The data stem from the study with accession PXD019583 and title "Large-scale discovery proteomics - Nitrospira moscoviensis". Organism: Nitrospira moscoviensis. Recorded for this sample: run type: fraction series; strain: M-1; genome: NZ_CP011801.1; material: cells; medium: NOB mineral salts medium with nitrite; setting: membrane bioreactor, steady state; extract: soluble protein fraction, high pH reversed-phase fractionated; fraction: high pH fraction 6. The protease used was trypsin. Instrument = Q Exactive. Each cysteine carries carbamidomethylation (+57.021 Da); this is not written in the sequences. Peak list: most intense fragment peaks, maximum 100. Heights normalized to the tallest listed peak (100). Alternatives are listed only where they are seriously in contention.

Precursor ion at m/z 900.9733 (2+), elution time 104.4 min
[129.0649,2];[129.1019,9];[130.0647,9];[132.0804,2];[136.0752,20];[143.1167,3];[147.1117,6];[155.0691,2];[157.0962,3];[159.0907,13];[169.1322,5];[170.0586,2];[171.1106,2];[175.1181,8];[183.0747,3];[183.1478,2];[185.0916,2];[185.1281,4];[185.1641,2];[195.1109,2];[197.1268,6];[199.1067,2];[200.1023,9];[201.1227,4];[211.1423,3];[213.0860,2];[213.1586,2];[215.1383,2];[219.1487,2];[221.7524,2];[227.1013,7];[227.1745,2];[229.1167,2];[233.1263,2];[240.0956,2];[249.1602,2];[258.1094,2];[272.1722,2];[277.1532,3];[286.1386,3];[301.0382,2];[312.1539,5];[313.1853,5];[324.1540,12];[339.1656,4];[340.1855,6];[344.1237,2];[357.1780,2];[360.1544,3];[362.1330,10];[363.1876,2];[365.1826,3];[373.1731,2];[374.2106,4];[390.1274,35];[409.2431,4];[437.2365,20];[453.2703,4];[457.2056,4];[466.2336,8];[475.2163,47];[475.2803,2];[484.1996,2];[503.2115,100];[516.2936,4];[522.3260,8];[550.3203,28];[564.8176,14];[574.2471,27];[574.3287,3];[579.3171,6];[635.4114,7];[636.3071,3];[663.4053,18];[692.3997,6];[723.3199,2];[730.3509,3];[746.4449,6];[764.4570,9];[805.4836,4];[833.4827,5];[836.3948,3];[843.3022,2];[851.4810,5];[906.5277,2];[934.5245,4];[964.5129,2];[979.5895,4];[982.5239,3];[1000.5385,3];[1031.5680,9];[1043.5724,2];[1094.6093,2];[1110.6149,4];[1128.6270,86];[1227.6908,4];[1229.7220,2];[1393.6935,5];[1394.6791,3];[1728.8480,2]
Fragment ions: y1-H2O 129.1019, imm Y 136.0752, int(AV-CO) 143.1167, y1 147.1117, int(VP-CO) 169.1322, int(AV) 171.1106, int(LA) 185.1281, int(PP) 195.1109, int(VP) 197.1268, int(PE-CO) 199.1067, int(IT) 215.1383, int(PE) 227.1013, int(IL) 227.1745, int(YL-CO) 249.1602, int(YL) 277.1532, int(PPE) 324.1540, int(PEI) 340.1855, a3 362.1330, y3 365.1826, b3 390.1274, int(PPEI) 437.2365, int(PEIL) 453.2703, y4 466.2336, a4 475.2163, b4 503.2115, y9²⁺ 516.2936, int(PPEIL) 550.3203, y10²⁺ 564.8176, b5 574.2471, y5 579.3171, int(PPEILI) 663.4053, y6 692.3997, y7 805.4836, y8 934.5245, y9 1031.5680, y10-H2O 1110.6149, y10 1128.6270, y11 1227.6908
Ranked matches:
* [-17.0265]-QDYLAVPPEILITSMK: 0.99
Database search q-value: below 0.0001
Protein's organism: Nitrospira moscoviensis
Precursor neutral mass: 1799.932 Da
Order taken from the database: Q1-Y3, S14-M15